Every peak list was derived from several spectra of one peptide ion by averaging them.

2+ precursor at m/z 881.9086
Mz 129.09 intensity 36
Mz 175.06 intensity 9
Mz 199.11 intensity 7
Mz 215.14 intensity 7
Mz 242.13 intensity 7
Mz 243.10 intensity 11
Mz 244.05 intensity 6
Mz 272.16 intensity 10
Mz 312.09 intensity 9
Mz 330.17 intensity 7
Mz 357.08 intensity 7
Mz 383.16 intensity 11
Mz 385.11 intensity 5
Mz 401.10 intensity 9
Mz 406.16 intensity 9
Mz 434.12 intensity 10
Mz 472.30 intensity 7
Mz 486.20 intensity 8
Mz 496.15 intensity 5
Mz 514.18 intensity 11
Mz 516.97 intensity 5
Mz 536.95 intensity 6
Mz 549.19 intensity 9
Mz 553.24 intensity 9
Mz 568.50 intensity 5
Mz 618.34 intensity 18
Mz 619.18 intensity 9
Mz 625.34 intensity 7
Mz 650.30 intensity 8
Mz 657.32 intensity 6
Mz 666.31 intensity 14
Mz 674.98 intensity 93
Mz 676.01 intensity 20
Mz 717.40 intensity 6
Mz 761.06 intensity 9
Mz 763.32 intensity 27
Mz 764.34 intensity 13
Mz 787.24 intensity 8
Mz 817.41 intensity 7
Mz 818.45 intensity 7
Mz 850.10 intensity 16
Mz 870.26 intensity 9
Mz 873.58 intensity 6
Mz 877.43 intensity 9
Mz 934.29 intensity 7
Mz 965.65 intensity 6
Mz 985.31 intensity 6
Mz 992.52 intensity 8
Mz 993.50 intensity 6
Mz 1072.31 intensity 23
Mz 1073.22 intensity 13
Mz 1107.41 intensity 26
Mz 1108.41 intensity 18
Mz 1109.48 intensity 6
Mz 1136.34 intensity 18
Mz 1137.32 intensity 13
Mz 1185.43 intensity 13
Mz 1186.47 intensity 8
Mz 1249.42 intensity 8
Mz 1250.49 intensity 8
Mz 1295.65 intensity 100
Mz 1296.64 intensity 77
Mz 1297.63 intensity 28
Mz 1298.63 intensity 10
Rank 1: LESALISDM[Oxidation]HTDC[Carbamidomethyl]VR (prob. 99%)
Modifications: oxidation on M9 and carbamidomethylation on C13; Monoisotopic mass: 1761.8026 Da; Intensity explained: 21%; Order taken from the database: L1-E2, S7-D8, C13-V14
Peak labels:
y1: 175.06
y3: 434.12
y4: 549.19
y5: 650.30
y6: 787.24
y7: 934.29
y9: 1136.34
y10: 1249.42
y10^2: 625.34
y12^2: 717.40
y13^2: 761.06
b2: 243.10
b3: 330.17
b4: 401.10
b5: 514.18
b3-H2O: 312.09
b4-H2O: 383.16
b5-H2O: 496.15
a2: 215.14
a5: 486.20
y9+i: 1137.32

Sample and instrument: This sample is of Zea mays origin. Acquired with HCD fragmentation. Expect fragment mass errors of up to 0.5 m/z.